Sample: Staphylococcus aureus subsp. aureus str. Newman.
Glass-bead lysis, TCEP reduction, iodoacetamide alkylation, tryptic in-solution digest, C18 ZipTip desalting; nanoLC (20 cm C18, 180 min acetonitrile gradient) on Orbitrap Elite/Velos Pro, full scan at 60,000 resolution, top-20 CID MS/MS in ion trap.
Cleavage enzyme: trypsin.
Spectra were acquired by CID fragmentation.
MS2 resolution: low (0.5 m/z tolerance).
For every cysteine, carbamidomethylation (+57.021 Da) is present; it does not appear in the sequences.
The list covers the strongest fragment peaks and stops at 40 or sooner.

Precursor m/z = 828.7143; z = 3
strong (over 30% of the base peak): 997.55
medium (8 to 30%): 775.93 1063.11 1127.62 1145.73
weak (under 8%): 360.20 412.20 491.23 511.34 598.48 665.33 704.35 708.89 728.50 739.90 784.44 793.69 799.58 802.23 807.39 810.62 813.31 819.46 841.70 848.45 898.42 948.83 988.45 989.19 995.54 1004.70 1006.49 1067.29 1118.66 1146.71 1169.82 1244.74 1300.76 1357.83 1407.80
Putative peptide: TEEMPTLGFAPDAEFPCIHGEK(+8)
Reliability: 99%
Mods: a heavy SILAC label on K22
Formula: C103[13C]6H162N24[15N]2O36S2
Theoretical neutral mass: 2483.1228 Da
Backbone bonds with an ion: 9 of 21
Neutral mass: 2483.121 Da
Stretches of unproven order: T1-E2, P5-T6, L7-G8, P11-E14, P16-K22
Peak identities:
| m/z | ion |
|---|---|
| 360.20 | b3 |
| 491.23 | b4 |
| 704.35 | y12++ |
| 739.90 | y13++ |
| 784.44 | b7-H2O |
| 813.31 | y14++ |
| 848.45 | y7 |
| 898.42 | y16++ |
| 995.54 | y8 |
| 997.55 | y18++ |
| 1006.49 | b9 |
| 1063.11 | y19++ |
| 1118.66 | y20-H2O++ |
| 1127.62 | y20++ |
| 1407.80 | y12 |